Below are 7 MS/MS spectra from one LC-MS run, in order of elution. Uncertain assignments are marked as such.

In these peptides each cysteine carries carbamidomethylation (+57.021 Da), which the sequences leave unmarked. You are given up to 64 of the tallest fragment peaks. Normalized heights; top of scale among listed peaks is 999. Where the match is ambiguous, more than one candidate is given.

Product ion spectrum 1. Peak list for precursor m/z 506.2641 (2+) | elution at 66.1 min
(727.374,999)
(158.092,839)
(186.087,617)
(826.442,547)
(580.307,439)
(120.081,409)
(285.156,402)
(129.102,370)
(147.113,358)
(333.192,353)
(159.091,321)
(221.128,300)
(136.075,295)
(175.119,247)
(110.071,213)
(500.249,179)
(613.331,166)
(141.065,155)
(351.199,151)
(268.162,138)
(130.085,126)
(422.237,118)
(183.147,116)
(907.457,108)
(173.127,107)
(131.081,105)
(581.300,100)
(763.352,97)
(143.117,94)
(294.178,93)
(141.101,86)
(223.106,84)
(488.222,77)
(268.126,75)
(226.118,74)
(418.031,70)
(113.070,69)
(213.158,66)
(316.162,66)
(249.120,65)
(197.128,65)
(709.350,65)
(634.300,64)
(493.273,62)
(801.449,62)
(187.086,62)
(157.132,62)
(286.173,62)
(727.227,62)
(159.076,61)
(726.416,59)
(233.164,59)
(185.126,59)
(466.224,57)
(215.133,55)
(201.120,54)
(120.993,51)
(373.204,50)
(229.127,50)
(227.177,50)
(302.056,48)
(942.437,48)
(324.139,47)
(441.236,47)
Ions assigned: 727.374 y7, 158.092 a2, 186.087 b2, 826.442 y8, 580.307 y6, 120.081 imm(F), 285.156 b3, 129.102 y1-18, 147.113 y1, 333.192 y3-18, 141.065 internal SA-18, 351.199 y3, 130.085 y1-17, 422.237 y4, 131.081 internal SA-28, 294.178 y2, 268.126 b3-17, 493.273 y5, 159.076 internal SA
Leading candidate: NAVFSAAGFK
Match probability: 99%
Other candidates: none found
Precursor error: -4.8 ppm; Intensity explained: 59%; Organism: Cricetulus griseus; Order not fixed by the main ion series: N1-A2

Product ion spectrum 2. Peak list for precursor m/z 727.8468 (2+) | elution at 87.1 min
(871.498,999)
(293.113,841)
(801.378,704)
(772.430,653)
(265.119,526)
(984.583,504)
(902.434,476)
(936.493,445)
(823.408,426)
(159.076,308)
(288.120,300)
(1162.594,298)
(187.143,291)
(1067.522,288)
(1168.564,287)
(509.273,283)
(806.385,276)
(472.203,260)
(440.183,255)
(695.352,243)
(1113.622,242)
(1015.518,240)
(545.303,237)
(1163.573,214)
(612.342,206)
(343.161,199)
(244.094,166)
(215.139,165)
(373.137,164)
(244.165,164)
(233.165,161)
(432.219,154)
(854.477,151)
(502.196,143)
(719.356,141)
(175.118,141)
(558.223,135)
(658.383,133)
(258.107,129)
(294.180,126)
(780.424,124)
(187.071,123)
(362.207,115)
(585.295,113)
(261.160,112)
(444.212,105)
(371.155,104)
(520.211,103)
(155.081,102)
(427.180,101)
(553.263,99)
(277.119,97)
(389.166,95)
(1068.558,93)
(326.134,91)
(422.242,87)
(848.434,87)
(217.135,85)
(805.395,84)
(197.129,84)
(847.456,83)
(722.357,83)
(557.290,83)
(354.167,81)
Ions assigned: 293.113 b2, 801.378 y7, 265.119 a2, 902.434 y8, 1162.594 y10, 440.183 b3, 1015.518 y9, 244.165 y2, 558.223 internal PMEEA, 362.207 internal FLT, 427.180 internal EEAP, 553.263 b4
Leading candidate: YEFLTPMEEAPK
Match probability: 70%
Other candidates: none found

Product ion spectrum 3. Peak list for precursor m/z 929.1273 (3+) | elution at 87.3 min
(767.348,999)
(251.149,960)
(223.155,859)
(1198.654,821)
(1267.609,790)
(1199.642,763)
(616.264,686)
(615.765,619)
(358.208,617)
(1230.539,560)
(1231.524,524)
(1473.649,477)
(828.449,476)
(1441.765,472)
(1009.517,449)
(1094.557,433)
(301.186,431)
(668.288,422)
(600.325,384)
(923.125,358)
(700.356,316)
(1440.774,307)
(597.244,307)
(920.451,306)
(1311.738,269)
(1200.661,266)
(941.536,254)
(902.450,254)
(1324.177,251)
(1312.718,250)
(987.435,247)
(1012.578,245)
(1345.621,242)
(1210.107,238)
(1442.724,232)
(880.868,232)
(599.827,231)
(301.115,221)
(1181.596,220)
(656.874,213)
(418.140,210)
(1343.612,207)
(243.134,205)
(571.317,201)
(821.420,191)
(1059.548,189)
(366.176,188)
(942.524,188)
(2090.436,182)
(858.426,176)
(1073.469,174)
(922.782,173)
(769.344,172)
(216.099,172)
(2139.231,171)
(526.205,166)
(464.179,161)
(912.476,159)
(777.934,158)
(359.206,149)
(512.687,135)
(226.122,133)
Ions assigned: 767.348 b7, 251.149 b2, 223.155 a2, 1198.654 y12, 1267.609 y24^2, 616.264 b11^2, 358.208 y4, 1231.524 b11, 1473.649 b13, 828.449 y8, 1441.765 y14+i, 1009.517 y19^2, 1094.557 y21^2, 301.186 y3, 668.288 b6, 600.325 y12^2+i, 923.125 precursor-17^3, 700.356 y7, 1440.774 y14, 597.244 b5, 1311.738 y13, 941.536 y9, 987.435 b9, 1012.578 y10, 1210.107 y23^2, 599.827 y12^2, 1181.596 y12-17, 418.140 internal DCAA, 243.134 internal EI, 571.317 y6, 366.176 b3, 922.782 precursor-18^3, 526.205 b4
Leading candidate: HIDCAAVYGN(+0.98)EIEIGEALKENVGPGK isolated at M+1
Match probability: 45%
Other candidates: HIDCAAVYGNEIEIGEALKENVGPGK isolated at M+2 [40%]
The 1 Da shift has two readings: isotope or deamidation.
Organism: Cricetulus griseus

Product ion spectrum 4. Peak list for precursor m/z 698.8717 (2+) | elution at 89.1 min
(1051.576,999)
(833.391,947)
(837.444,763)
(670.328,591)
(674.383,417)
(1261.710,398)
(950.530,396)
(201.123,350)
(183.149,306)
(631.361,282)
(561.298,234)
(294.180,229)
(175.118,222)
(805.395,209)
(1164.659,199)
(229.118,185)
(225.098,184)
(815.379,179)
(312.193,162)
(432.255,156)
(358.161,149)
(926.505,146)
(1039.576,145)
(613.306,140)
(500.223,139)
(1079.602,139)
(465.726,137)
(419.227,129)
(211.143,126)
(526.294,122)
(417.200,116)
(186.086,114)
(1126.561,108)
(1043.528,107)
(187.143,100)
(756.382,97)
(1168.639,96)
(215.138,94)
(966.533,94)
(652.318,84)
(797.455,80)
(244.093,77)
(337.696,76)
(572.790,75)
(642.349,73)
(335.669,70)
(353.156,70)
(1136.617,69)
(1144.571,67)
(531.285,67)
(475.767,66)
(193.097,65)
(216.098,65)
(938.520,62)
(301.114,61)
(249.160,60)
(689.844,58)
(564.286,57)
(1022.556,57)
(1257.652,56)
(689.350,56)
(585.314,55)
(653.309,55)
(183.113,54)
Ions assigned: 201.123 a2, 229.118 b2, 358.161 b3, 926.505 y8, 1039.576 y9, 1079.602 b9, 756.382 b6, 1168.639 y10, 966.533 b8, 797.455 y7, 244.093 y2-17, 1136.617 b10, 301.114 y3-17, 1022.556 y9-17
Leading candidate: DLEIERPILGQN
Match probability: 99%
Other candidates: none found
Precursor error: -5.0 ppm; Intensity explained: 15%; Order not fixed by the main ion series: D1-L2, P7-I8, Q11-N12

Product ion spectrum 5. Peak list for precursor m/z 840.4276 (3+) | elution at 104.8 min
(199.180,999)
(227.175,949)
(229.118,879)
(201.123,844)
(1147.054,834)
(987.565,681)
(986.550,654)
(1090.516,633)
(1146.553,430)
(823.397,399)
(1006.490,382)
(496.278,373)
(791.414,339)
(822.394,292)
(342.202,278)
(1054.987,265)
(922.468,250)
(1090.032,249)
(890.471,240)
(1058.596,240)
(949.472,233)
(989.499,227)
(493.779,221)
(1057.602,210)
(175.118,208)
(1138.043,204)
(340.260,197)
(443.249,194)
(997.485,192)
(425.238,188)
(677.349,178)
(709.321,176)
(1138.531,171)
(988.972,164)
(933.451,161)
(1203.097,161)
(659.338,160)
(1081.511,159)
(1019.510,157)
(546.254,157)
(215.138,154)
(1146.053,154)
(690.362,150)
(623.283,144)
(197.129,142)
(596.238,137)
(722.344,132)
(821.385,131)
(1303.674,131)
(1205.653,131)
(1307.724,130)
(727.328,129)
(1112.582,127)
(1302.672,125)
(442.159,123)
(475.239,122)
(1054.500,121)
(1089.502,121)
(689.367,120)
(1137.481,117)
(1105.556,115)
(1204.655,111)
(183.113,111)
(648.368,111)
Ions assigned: 199.180 a2, 227.175 b2, 1147.054 y19^2, 1090.516 y18^2, 823.397 y6, 1054.987 y17^2, 922.468 y7, 890.471 b16-18^2, 175.118 y1, 1138.043 y19-18^2, 340.260 b3, 997.485 y16^2, 1138.531 y19-17^2, 988.972 y16-17^2, 933.451 y15^2, 1081.511 y18-18^2, 623.283 y4, 722.344 y5, 1112.582 b10
Leading candidate: ILLADQGQSWKEEVVTVETW(+31.99)R
Match probability: 85%
Other candidates: none found
Precursor error: -3.7 ppm; Intensity explained: 38%; Order not fixed by the main ion series: G7-W10, K11-V14, E18-W20

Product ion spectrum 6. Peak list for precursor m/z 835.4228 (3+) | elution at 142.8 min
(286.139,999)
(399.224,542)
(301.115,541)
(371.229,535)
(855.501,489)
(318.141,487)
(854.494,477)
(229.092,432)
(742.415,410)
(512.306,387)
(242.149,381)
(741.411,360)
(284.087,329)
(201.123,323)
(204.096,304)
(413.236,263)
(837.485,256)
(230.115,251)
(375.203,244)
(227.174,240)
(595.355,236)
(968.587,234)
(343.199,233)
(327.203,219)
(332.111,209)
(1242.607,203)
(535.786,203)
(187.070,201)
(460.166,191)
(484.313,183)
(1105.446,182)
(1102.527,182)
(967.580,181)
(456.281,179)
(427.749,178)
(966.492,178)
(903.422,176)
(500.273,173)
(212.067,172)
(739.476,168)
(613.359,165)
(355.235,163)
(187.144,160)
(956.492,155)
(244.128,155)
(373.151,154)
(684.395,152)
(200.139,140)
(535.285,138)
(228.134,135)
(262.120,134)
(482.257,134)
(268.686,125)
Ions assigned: 286.139 b3, 399.224 b4, 301.115 y3-17, 371.229 a4, 855.501 b8+i, 318.141 y3, 854.494 b8, 512.306 b5, 741.411 b7, 204.096 y2, 413.236 internal ADIL, 375.203 internal FNL, 343.199 internal LTQ, 327.203 internal NLV, 332.111 internal TDD, 187.070 y2-17, 460.166 internal QTDD, 484.313 a5, 967.580 b9, 456.281 internal ILTQ, 903.422 y8-17, 613.359 b6, 355.235 internal QLL
Leading candidate: VADILTQLLQTDDSAEFNLVNNA
Match probability: 90%
Other candidates: none found
Precursor error: +0.9 ppm; Intensity explained: 55%; Order not fixed by the main ion series: V1-D3, Q10-V20, N22-A23

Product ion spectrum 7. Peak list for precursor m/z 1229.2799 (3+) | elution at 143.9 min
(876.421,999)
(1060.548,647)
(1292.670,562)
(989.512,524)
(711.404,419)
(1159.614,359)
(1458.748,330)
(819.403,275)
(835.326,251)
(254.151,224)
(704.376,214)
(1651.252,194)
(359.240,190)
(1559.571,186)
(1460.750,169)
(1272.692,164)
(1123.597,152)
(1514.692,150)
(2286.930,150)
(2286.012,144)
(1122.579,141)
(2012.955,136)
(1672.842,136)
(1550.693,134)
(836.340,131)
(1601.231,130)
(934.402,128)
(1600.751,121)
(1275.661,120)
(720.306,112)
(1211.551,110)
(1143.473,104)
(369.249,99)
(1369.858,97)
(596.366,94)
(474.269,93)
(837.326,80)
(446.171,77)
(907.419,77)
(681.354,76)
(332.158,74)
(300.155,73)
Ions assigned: 876.421 y8, 1060.548 y10, 1292.670 b13, 989.512 y9, 711.404 b7, 1159.614 y11, 1458.748 y14, 819.403 y7, 704.376 y6, 359.240 y3, 1272.692 y12, 1122.579 b11, 1672.842 y16, 1275.661 b13-17, 720.306 internal PYECAV, 369.249 b4, 596.366 b6, 474.269 y4, 446.171 internal CAVD, 300.155 internal EGL
Leading candidate: VAVVNLDPANEGLPYECAVDVGELVALGDVMDALR isolated at M+2
Match probability: 90%
Other candidates: none found
Intensity explained: 65%; Order not fixed by the main ion series: V1-V4, N5-L6, P8-E11, G12-L13, P14-V19, D20-V21, G22-E23, V30-M31, A33-R35

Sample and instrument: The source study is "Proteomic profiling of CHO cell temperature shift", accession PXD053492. The sample material stems from Cricetulus griseus. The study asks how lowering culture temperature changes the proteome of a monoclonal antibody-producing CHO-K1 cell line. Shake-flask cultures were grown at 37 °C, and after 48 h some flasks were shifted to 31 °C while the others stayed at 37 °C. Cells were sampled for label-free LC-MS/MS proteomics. The sample: strain: CHO-K1 (monoclonal antibody producing); material: cells; medium: SFM-II; treatment: 37 °C (no shift). The proteins were cleaved with trypsin. Mass spectrometer: Orbitrap Eclipse. Fragmentation method: HCD.